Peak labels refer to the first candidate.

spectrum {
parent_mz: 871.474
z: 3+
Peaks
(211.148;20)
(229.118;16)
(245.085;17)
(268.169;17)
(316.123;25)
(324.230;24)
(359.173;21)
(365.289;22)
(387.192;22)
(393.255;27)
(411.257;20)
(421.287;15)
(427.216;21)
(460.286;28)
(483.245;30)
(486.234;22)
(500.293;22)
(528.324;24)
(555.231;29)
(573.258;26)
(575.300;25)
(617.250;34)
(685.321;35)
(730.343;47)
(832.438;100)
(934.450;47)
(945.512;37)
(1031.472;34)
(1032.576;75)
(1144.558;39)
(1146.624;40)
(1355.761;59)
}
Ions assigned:
460.286,y4
575.300,y5
832.438,y8
945.512,y9
1032.576,y10
1355.761,y13
359.173,b3
617.250,b5
730.343,b6
934.450,b8
1031.472,b9
1144.558,b10
229.118,internal LD
411.257,internal PILS
Candidate: VMQEEIFGPLLPILSIGSLDEAIK
Estimated confidence: 99%
Theoretical neutral mass: 2611.4183 Da
Backbone bonds with an ion: 12 of 23
Protein match: Aldehyde dehydrogenase (aldh3a2b, A0A671W9Z7)
Protein positions: 330-353
Order not fixed by the main ion series: V1-Q3, F7-G8, P12-L14, G17-L19, E21-K24

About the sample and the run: The biological material was derived from Sparus aurata. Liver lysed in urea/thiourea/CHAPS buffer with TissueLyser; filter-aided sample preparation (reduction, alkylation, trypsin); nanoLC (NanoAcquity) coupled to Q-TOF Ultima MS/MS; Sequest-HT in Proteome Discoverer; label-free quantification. Digest: trypsin. The data come from Q-Tof Ultima.